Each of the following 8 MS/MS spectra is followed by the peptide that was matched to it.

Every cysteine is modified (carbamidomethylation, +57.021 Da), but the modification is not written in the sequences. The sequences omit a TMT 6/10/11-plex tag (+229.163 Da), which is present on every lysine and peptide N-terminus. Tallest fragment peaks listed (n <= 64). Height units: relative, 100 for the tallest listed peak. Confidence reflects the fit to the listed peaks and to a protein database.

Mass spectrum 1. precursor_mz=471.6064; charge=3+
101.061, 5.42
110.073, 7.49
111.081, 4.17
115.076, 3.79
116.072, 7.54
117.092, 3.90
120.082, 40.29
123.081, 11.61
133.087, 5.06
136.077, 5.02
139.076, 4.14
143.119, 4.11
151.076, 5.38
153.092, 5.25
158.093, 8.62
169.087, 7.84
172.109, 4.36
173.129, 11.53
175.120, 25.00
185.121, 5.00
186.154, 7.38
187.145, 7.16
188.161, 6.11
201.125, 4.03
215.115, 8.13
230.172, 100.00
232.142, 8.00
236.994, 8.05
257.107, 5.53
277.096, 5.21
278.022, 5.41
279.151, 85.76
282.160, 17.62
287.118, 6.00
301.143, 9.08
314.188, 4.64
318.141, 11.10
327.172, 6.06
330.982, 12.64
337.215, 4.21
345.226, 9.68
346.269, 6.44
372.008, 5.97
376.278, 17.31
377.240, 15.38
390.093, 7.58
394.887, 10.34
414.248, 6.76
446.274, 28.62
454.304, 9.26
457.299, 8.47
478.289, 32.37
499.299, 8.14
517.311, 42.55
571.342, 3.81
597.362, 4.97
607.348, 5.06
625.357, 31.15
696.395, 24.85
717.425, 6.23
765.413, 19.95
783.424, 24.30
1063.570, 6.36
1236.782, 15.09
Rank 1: FTFASLATLGR
Certainty: firm, 99%
Next best: n/a
Molecular formula: C63[13C]4H106N15[15N]O17 | Bonds covered: 10 of 10 | Measured neutral mass: 1411.797 Da
Peaks accounted for: whole tag 230.172 | y5 517.311 | imm F 120.082 | b2 478.289 | b3 625.357 | y4 446.274 | y1 175.120 | b4 696.395 | b5 783.424 | b5-H2O 765.413 | b1 377.240 | SL-CO internal 173.129 | y3 345.226 | y1-NH3 158.093 | y5-H2O 499.299 | y2-NH3 215.115 | y2 232.142 | y7 717.425 | b3-H2O 607.348 | a3 597.362 | SL internal 201.125

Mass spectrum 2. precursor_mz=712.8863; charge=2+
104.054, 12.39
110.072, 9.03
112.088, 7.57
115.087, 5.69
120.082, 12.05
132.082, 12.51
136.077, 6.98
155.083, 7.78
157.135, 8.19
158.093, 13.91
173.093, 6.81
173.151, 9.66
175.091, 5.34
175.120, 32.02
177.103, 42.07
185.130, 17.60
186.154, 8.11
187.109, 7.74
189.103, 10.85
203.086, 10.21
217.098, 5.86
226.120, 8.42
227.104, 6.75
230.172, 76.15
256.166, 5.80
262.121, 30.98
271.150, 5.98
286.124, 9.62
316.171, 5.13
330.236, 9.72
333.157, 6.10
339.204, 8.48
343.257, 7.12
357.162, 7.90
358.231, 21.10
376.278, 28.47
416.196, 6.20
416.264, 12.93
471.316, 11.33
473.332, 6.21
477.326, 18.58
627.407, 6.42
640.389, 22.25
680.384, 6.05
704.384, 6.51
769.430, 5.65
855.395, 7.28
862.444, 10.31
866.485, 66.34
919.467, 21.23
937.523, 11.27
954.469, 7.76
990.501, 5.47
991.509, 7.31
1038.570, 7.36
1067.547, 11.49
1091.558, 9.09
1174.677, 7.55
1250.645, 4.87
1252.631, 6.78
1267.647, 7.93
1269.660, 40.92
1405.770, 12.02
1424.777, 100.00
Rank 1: QLVGSSSGFSAR
Certainty: good, 90%
Next best: n/a
Molecular formula: C58[13C]4H102N17[15N]O20 | Bonds covered: 5 of 11 | Measured neutral mass: 1423.758 Da
Peaks accounted for: p 1424.777 | whole tag 230.172 | y1 175.120 | b1 358.231 | y1-NH3 158.093 | imm F 120.082 | y11 1067.547 | b2 471.316 | a1 330.236 | y10 954.469 | imm R-NH3 112.088 | y9 855.395 | p-NH3++ 704.384 | b4 627.407

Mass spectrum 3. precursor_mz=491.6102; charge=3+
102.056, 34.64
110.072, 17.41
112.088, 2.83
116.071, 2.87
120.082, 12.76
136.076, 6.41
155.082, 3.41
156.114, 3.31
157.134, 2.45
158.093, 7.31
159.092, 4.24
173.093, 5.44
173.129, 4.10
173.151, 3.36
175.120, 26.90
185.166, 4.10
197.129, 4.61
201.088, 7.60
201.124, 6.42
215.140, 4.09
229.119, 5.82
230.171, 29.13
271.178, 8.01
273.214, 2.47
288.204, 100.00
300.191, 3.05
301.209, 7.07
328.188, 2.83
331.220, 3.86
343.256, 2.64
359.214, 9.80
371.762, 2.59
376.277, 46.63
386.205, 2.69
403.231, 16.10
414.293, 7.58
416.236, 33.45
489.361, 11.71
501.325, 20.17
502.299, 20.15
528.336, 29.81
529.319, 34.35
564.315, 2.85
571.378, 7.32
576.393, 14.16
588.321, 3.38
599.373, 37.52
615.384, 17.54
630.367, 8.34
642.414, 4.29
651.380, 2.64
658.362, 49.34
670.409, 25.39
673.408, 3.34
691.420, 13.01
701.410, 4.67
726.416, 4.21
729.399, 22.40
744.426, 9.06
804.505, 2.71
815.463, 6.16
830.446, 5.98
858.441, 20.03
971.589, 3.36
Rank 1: EGIEAEIVDLR
Certainty: firm, 98%
Next best: n/a
Molecular formula: C61[13C]4H110N15[15N]O22 | Bonds covered: 10 of 10 | Measured neutral mass: 1471.809 Da
Peaks accounted for: y2 288.204 | b4 658.362 | imm E 102.056 | b3 529.319 | b2 416.236 | whole tag 230.171 | y1 175.120 | b5 729.399 | a3 501.325 | y4 502.299 | b6 858.441 | y5 615.384 | y3 403.231 | b1 359.214 | y6 744.426 | a4 630.367 | y2-NH3 271.178 | EA internal 201.088 | y1-NH3 158.093 | DL-CO internal 201.124 | y7 815.463 | a6 830.446 | DL internal 229.119 | EA-CO internal 173.093 | y6-H2O 726.416 | a1 331.220 | imm R-NH3 112.088 | IVD internal 328.188 | y3-NH3 386.205

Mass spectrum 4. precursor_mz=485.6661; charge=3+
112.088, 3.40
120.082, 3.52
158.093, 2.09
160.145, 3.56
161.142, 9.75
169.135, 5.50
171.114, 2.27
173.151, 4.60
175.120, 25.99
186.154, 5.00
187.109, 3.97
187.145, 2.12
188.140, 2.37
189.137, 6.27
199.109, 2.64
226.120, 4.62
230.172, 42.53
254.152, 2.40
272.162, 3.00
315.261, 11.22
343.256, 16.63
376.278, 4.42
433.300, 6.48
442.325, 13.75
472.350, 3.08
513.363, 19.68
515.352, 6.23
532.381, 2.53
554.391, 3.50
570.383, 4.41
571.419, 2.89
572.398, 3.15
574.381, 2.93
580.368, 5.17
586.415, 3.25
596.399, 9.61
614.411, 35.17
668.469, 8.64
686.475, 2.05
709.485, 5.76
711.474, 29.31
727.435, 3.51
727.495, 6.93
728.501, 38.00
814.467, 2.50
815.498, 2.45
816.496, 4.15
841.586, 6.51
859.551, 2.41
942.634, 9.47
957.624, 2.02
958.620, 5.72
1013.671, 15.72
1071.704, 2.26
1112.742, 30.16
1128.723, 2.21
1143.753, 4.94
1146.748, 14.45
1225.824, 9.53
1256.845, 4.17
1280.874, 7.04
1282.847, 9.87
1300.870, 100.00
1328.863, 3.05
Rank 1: IVATIPVKR
Certainty: firm, 99%
Next best: n/a
Molecular formula: C62[13C]8H125N15[15N]2O15 | Bonds covered: 7 of 8 | Measured neutral mass: 1453.976 Da
Peaks accounted for: whole tag 230.172 | y4 728.501 | b4 614.411 | y8 1112.742 | y4-NH3 711.474 | y1 175.120 | b3 513.363 | b1 343.256 | y7 1013.671 | b2 442.325 | a1 315.261 | b4-H2O 596.399 | y6 942.634 | b8 1280.874 | b5 727.495 | y5 841.586 | y2-NH3 515.352 | b5-H2O 709.485 | PVK internal 554.391 | imm R-NH3 112.088 | a4 586.415 | VAT internal 272.162 | y2 532.381 | VAT-H2O internal 254.152 | VA internal 171.114 | y1-NH3 158.093

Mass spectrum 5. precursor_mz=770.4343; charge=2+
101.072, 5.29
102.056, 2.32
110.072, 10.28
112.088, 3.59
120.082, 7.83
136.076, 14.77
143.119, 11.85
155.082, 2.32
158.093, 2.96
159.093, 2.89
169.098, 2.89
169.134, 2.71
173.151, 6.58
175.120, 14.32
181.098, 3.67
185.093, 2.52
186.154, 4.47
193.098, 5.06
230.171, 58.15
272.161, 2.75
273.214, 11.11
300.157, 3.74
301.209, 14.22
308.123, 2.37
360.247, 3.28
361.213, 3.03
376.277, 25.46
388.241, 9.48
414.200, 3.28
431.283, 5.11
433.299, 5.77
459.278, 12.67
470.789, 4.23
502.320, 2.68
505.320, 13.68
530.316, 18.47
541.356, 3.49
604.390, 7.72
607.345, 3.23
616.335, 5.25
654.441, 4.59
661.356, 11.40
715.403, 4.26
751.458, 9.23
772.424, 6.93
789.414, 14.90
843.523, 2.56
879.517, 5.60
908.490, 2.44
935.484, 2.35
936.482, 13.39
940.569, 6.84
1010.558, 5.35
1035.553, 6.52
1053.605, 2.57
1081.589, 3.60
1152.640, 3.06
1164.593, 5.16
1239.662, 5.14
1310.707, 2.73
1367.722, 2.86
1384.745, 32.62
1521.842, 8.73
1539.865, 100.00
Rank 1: ASAAMQFVEK
Certainty: firm, 99%
Next best: n/a
Molecular formula: C63[13C]8H116N14[15N]2O19S | Bonds covered: 9 of 9 | Measured neutral mass: 1538.854 Da
Peaks accounted for: p 1539.865 | whole tag 230.171 | y1 376.277 | b4 530.316 | b6 789.414 | b1 301.209 | y2 505.320 | b7 936.482 | b3 459.278 | b5 661.356 | a1 273.214 | b2 388.241 | y4 751.458 | imm F 120.082 | y3 604.390 | b8 1035.553 | y5 879.517 | y6 1010.558 | imm Q 101.072 | b9 1164.593 | y9 1239.662 | a3 431.283 | y7 1081.589 | a2 360.247 | y8 1152.640 | a4 502.320 | a7 908.490 | imm E 102.056

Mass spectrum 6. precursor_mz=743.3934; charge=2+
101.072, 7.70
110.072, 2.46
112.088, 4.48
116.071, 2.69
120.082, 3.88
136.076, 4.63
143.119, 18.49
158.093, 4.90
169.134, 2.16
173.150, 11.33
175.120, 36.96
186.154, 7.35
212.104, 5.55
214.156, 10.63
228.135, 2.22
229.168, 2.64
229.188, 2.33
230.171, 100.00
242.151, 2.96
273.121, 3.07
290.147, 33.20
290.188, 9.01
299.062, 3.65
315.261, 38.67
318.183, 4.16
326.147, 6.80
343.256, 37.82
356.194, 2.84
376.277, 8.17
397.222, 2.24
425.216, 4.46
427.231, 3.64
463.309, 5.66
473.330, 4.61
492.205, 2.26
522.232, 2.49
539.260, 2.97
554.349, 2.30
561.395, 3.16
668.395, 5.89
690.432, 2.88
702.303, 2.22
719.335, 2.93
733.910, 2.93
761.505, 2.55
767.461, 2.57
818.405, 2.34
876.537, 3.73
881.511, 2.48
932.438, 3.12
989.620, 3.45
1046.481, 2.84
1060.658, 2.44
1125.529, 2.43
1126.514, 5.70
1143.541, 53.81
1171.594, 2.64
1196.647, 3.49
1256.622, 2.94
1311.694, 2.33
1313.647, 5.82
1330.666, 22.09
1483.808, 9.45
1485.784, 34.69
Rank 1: IPNNVNLSDDR
Certainty: firm, 99%
Next best: n/a
Molecular formula: C59[13C]4H105N18[15N]O22 | Bonds covered: 9 of 10 | Measured neutral mass: 1484.772 Da
Peaks accounted for: whole tag 230.171 | y10 1143.541 | a1 315.261 | b1 343.256 | y1 175.120 | p 1485.784 | y2 290.147 | PNN internal 326.147 | b4 668.395 | y10-NH3 1126.514 | PN internal 212.104 | y1-NH3 158.093 | imm R-NH3 112.088 | PNNV internal 425.216 | b9 1196.647 | y8 932.438 | y2-NH3 273.121 | PNNVN internal 539.260 | y6 719.335 | y9 1046.481 | b5 767.461 | b6 881.511 | y10-H2O 1125.529 | y7 818.405 | b10 1311.694 | b3 554.349 | y4 492.205 | NL internal 228.135 | y6-NH3 702.303

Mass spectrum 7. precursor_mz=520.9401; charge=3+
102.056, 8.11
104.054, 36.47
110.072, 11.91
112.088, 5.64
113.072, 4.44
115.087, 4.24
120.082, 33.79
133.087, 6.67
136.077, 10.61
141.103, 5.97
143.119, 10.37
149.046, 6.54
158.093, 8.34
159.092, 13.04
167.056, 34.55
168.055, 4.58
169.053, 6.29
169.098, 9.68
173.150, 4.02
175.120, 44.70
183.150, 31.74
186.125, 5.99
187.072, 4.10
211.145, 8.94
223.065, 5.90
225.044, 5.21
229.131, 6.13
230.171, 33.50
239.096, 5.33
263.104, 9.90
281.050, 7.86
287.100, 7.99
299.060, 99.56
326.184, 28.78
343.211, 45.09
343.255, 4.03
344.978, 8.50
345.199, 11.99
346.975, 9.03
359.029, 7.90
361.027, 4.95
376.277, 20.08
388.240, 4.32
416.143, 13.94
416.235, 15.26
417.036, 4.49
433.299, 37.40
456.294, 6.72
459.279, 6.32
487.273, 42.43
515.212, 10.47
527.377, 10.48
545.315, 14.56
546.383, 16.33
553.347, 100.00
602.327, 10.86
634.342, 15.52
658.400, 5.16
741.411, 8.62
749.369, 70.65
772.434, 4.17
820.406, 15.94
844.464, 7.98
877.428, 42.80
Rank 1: DAAFDAGMPIPAR
Certainty: firm, 99%
Next best: n/a
Molecular formula: C66[13C]4H110N17[15N]O20S | Bonds covered: 11 of 12 | Measured neutral mass: 1559.798 Da
Peaks accounted for: y5 553.347 | b5 749.369 | y3 343.211 | y1 175.120 | b7 877.428 | b3 487.273 | imm M 104.054 | imm F 120.082 | whole tag 230.171 | PI-CO internal 183.150 | y3-NH3 326.184 | b6 820.406 | b4 634.342 | b2 416.235 | b1 345.199 | FD internal 263.104 | PA internal 169.098 | PI internal 211.145 | y7 741.411 | y1-NH3 158.093 | y4 456.294 | a3 459.279 | y2-NH3 229.131 | PA-CO internal 141.103 | imm R-NH3 112.088 | a2 388.240 | DA internal 187.072

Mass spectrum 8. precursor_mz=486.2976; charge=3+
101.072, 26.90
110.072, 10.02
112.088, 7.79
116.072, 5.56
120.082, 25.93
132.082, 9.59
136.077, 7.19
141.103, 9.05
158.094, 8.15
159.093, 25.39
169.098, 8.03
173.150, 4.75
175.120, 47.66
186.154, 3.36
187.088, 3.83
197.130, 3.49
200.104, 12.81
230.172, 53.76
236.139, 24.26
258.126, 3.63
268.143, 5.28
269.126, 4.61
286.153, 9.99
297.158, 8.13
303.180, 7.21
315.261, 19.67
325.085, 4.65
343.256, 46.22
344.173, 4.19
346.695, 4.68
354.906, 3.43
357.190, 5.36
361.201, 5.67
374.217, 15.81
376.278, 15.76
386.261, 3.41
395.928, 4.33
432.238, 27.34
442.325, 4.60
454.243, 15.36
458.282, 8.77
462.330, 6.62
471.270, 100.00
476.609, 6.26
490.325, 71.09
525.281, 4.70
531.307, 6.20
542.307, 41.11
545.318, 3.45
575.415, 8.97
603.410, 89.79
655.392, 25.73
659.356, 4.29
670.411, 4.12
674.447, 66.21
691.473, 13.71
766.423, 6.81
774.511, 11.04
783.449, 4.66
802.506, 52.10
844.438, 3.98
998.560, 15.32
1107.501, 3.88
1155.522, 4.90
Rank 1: LFLAQLAPAQR
Certainty: firm, 99%
Next best: n/a
Molecular formula: C65[13C]4H114N17[15N]O16 | Bonds covered: 10 of 10 | Measured neutral mass: 1455.871 Da
Peaks accounted for: y4 471.270 | b3 603.410 | b2 490.325 | b4 674.447 | whole tag 230.172 | b5 802.506 | y1 175.120 | b1 343.256 | y5 542.307 | imm Q 101.072 | imm F 120.082 | y6 655.392 | y4++ 236.139 | a1 315.261 | y3 374.217 | y4-NH3 454.243 | AQ internal 200.104 | a5 774.511 | y2-NH3 286.153 | AP-CO internal 141.103 | a3 575.415 | y1-NH3 158.094 | PAQ internal 297.158 | AP internal 169.098 | imm R-NH3 112.088 | y2 303.180 | y7-NH3 766.423 | a2 462.330 | y3-NH3 357.190 | y5-NH3 525.281 | y7 783.449

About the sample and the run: Sample source (organism): Cupriavidus necator H16. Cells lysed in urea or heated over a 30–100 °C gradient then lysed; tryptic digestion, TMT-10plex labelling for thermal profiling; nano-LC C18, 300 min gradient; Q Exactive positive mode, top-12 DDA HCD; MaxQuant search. Protein cleavage by trypsin. Acquisition was done on Q Exactive. The software merged each recognised isotope cluster into one peak at charge 1.